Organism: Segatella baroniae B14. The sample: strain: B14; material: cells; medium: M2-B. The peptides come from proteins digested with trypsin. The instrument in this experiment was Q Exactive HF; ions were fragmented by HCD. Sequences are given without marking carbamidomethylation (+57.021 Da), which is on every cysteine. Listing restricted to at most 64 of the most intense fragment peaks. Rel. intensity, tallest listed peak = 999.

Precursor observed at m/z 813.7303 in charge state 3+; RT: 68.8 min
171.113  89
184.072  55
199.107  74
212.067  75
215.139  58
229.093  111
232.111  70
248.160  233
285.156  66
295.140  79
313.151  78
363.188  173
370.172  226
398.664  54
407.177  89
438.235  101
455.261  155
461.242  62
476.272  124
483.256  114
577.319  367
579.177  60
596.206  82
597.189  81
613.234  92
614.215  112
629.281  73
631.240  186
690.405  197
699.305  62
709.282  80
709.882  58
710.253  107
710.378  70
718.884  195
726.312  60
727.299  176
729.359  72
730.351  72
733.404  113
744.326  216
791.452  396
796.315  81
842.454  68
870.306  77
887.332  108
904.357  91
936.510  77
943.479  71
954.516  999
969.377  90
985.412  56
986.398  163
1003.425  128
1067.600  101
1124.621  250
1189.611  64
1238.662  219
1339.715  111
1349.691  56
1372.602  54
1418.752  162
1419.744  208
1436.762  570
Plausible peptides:
* NNGGSSNICVPTNGIYTITIDTK: 99%
PTMs: only the fixed ones | Chemical formula: C102H167N29O38S | Calculated monoisotopic mass: 2438.1748 Da | Precursor mass error: -2.3 ppm | Explained intensity: 78% | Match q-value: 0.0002 | From protein: Outer membrane protein (PBR_0330, D8DXY1) | Protein positions: 253-275 | Neutral mass: 2438.169 Da
Fragment annotation:
171.11 → internal GI
199.11 → internal PT
212.07 → b2-NH3
215.14 → internal TI
229.09 → b2
248.16 → y2
285.16 → internal NGI
295.14 → internal PTN-H2O
313.15 → internal PTN
363.19 → y3
370.17 → internal PTNG
476.27 → y4
483.26 → internal PTNGI
577.32 → y5
613.23 → b7-H2O
614.22 → b7-NH3
631.24 → b7
690.41 → y6
709.88 → y13-H2O++
710.38 → y13-NH3++
718.88 → y13++
726.31 → b8-H2O
727.30 → b8-NH3
744.33 → b8
791.45 → y7
887.33 → b9-NH3
904.36 → b9
936.51 → y8-H2O
954.52 → y8
985.41 → b10-H2O
986.40 → b10-NH3
1003.43 → b10
1067.60 → y9
1124.62 → y10
1238.66 → y11
1339.72 → y12
1372.60 → b14
1418.75 → y13-H2O
1419.74 → y13-NH3
1436.76 → y13